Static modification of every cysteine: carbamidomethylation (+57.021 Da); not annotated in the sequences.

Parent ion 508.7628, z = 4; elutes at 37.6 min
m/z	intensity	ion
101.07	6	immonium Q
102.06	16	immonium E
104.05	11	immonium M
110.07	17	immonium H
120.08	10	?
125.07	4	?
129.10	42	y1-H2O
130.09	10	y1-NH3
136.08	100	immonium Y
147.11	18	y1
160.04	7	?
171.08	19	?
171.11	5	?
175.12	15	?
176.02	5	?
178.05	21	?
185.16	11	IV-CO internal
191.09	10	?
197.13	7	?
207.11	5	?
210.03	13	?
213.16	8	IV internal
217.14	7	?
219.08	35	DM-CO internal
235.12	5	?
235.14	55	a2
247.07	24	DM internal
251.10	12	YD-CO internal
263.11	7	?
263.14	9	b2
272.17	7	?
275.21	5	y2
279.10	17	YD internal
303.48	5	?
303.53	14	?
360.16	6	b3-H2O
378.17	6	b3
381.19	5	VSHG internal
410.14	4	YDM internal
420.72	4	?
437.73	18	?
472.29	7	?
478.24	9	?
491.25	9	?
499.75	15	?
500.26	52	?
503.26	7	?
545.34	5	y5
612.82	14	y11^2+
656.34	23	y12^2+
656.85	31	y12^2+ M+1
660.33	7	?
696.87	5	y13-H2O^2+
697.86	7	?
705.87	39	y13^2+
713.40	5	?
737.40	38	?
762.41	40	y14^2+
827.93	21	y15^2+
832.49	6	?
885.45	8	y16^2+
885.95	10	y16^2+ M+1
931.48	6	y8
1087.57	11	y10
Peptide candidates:
- VYDMIVSHGVEEQNGVKK, probability 0.99
Molecular formula: C88H142N24O29S; Monoisotopic mass: 2031.0095 Da; Bond coverage: 11 of 17; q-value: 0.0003; From protein: PrkA family serine protein kinase (KB449_06955, A0ABT6TCZ9); Position in protein: 44-61; Measured neutral mass: 2031.022 Da

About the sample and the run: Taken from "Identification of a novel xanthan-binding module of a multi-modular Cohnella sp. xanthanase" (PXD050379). Taxon: Cohnella sp. Sample conditions: strain: 56 VKM B-36720; genome: JAZDQE000000000; material: culture supernatant (secretome); extract: in-gel tryptic digest. The peptides come from proteins digested with trypsin. Which instrument and fragmentation? Q Exactive HF and HCD.